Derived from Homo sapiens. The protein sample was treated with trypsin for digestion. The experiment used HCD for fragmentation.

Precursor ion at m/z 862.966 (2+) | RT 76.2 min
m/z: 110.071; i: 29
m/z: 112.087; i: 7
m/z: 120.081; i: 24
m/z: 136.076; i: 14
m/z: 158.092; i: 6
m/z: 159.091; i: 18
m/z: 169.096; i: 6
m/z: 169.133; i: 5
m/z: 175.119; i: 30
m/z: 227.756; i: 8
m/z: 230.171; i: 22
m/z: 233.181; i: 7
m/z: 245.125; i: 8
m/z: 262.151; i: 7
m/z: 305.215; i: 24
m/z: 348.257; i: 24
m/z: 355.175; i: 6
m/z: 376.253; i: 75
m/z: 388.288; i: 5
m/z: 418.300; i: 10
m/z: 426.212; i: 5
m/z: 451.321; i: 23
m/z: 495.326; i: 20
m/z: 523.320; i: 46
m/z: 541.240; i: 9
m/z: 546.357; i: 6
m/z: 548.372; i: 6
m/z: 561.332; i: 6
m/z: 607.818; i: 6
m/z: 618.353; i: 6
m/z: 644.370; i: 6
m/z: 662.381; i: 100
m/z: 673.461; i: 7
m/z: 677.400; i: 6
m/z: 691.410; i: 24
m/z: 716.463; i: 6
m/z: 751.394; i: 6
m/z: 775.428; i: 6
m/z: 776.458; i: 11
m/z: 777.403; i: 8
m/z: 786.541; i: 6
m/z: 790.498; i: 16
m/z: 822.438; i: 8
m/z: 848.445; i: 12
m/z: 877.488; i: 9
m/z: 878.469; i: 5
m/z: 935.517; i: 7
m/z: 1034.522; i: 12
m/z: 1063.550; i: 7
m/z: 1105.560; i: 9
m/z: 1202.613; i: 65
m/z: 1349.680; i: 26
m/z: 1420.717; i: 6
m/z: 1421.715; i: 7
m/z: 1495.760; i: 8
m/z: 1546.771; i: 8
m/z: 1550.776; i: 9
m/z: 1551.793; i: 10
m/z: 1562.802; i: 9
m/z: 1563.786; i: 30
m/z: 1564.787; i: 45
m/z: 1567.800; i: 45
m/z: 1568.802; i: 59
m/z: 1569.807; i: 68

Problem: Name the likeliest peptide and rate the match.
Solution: [TMTpro]-AFPAWADTSVLSR
Confidence in the match: near certain, 99%
Lower-ranked matches: nothing close

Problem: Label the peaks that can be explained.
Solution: 112.087 is Imm-R-NH3; 120.081 is Imm-F; 158.092 is y1-NH3; 159.091 is Imm-W; 169.096 is internal-PA; 175.119 is y1; 245.125 is y2-NH3; 262.151 is y2; 305.215 is tag ion; 348.257 is a1; 355.175 is internal-PAW; 376.253 is b1; 426.212 is internal-PAWA; 495.326 is a2; 523.320 is b2; 541.240 is internal-PAWAD; 561.332 is y5; 644.370 is y6-H2O; 662.381 is y6; 691.410 is b4; 777.403 is y7; 848.445 is y8; 877.488 is b5; 1034.522 is y9; 1063.550 is b7; 1105.560 is y10; 1202.613 is y11; 1349.680 is y12